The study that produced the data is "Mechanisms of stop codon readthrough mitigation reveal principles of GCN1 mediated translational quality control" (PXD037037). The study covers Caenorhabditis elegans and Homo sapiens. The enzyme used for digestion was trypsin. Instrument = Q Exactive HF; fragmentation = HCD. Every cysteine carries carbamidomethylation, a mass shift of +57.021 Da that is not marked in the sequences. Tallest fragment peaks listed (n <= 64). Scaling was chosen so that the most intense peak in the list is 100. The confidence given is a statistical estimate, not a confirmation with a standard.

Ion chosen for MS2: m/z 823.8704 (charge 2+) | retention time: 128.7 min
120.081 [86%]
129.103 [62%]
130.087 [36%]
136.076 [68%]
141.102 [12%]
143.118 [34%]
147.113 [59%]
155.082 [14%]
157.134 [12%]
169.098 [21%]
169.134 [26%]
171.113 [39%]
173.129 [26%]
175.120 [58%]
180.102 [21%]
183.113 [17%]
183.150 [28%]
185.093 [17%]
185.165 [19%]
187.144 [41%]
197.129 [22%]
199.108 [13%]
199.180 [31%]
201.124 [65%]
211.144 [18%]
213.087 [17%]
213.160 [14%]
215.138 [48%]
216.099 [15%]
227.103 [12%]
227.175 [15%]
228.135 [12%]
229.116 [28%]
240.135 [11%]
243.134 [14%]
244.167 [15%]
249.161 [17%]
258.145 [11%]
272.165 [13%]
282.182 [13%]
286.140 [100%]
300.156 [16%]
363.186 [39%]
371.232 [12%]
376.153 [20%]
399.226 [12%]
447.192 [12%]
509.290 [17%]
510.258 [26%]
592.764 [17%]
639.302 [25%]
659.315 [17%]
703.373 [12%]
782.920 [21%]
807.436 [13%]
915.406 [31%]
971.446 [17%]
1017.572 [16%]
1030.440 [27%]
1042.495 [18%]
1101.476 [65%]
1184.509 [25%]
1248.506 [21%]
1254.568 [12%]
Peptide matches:
1) VADLM(ox)ADFEEFSEK (prob. 0.99)
PTMs: oxidation on M5 | Elemental formula: C72H107N15O27S | Matched intensity: 45% | Protein's organism: Caenorhabditis elegans | Observed mass: 1645.726 Da | Order not fixed by the main ion series: V1-A2, F8-E9, S12-E13
Peak annotations: Imm-F (120.081); y1-H2O (129.103); y1-NH3 (130.087); a2 (143.118); y1 (147.113); b2 (171.113); a3 (258.145); b3 (286.140); internal ADL (300.156); y3 (363.186); a4 (371.232); internal DLM(ox) (376.153); b4 (399.226); internal ADLM(ox) (447.192); y4 (510.258); y5 (639.302); y7 (915.406); y8 (1030.440); y9 (1101.476); y10-CH4SO (1184.509); y10 (1248.506)